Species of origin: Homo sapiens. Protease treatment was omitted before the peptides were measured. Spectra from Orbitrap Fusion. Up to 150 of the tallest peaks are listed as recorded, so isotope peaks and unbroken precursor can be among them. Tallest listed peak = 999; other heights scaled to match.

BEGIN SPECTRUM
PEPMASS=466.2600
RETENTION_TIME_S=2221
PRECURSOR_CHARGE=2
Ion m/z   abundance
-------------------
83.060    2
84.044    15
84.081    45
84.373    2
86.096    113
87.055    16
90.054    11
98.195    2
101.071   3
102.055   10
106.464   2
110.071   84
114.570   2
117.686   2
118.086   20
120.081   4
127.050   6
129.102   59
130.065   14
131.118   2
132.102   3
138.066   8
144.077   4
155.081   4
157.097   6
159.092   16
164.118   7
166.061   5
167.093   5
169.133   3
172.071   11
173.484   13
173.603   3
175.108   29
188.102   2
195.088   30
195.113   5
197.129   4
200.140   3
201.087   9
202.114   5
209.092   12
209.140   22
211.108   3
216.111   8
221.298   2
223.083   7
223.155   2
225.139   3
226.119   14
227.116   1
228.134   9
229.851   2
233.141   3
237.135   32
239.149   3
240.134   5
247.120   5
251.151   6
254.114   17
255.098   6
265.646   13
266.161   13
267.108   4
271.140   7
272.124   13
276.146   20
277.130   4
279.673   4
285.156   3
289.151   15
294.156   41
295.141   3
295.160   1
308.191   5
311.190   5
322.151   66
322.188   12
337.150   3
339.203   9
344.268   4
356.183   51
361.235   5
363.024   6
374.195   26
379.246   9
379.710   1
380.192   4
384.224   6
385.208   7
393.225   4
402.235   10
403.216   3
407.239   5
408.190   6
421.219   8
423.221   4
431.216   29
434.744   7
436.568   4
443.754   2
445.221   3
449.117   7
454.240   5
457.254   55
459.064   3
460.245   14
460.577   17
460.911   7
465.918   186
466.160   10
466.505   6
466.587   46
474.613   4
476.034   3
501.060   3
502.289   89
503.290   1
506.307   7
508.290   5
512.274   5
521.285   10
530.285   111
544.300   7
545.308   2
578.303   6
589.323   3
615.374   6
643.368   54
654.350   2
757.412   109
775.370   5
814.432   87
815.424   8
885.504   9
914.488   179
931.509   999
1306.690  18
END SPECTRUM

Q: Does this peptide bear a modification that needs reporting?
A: No, there is none to report.

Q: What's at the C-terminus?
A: V (valine).

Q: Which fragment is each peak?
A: 931.51 parent, 86.10 imm(L/I), 530.29 b5, 757.41 b7, 502.29 a5, 814.43 b8, 110.07 imm(H), 457.25 parent-H2O 2+, 643.37 b6, 356.18 b3-H2O, 294.16 int(VHG), 237.14 b2, 431.22 b4, 175.11 y2, 374.20 b3, 209.14 a2, 118.09 y1, 87.06 imm(N), 289.15 y3, 265.65 b5 2+, 272.12 y3-NH3, 322.19 b6 2+, 402.24 y4, 216.11 b4 2+, 385.21 y4-NH3, 271.14 y3-H2O, 384.22 y4-H2O, 615.37 a6, 157.10 y2-H2O, 407.24 int(HGVL), 512.27 b5-H2O, 393.23 int(VHGV), 285.16 int(LNG), 503.29 a5 iso1, 295.16 int(VHG) iso1

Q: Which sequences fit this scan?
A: HVHGVLNGV
Estimated probability: 99%
Other possibilities: -
Another precursor seems to contribute: KLHELNQKWEA (3+, m/z 465.92): 90.05 y1, 379.25 b3, 508.29 b4, 775.37 y6, 1306.69 b10